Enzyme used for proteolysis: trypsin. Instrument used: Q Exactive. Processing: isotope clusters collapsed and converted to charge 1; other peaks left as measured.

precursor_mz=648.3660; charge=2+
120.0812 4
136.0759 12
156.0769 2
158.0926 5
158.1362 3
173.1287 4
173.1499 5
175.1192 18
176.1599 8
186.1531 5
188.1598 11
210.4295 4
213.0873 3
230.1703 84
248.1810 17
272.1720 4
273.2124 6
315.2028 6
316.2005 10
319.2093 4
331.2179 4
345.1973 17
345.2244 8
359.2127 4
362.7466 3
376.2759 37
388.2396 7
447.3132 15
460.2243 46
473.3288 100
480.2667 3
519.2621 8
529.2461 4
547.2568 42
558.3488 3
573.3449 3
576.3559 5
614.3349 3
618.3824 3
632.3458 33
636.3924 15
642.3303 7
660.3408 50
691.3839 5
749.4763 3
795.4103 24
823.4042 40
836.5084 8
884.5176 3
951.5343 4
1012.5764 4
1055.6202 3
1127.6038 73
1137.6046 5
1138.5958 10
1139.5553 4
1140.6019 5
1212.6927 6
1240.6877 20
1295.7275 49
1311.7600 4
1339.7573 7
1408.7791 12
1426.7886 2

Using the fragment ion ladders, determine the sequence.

Since the precursor at m/z 648.3660 has charge 2+, its neutral mass is 1294.717 Da.

The y series is read from the C-terminus and starts from water plus a proton (19.018):
y1 376.2759: +357.2581 = K(+229.16)
y2 473.3288: +97.0529 = P
y3 636.3924: +163.0636 = Y
y4 749.4763: +113.0839 = L/I
y5 836.5084: +87.0321 = S
y6 951.5343: +115.0259 = D
Interval from the last y ion to the full peptide (MH+): 344.19 = D with the terminal +229.16

Stepping through the b ions from the N-terminus, beginning from a proton (1.007):
b1 345.1973: +344.1900 = D with the terminal +229.16
b2 460.2243: +115.0270 = D
b3 547.2568: +87.0325 = S
b4 660.3408: +113.0840 = L/I
b5 823.4042: +163.0634 = Y
MH+ minus water minus the last b ion: 454.31 = a mass that would fit K(+229.16) + P

Peptide matched to the spectrum: [TMT6plex]-DDSLYPK[TMT6plex], computed mass 1294.717 Da. These steps cannot tell L from I.

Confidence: very strong
Peak identities: 473.3288 -> y2; 230.1703 -> intact tag; 660.3408 -> b4; 1295.7275 -> precursor; 460.2243 -> b2; 547.2568 -> b3; 823.4042 -> b5; 376.2759 -> y1; 632.3458 -> a4; 795.4103 -> a5; 345.1973 -> b1; 636.3924 -> y3; 136.0759 -> Imm-Y; 836.5084 -> y5; 519.2621 -> a3; 642.3303 -> b4-H2O; 951.5343 -> y6; 529.2461 -> b3-H2O; 749.4763 -> y4; 618.3824 -> y3-H2O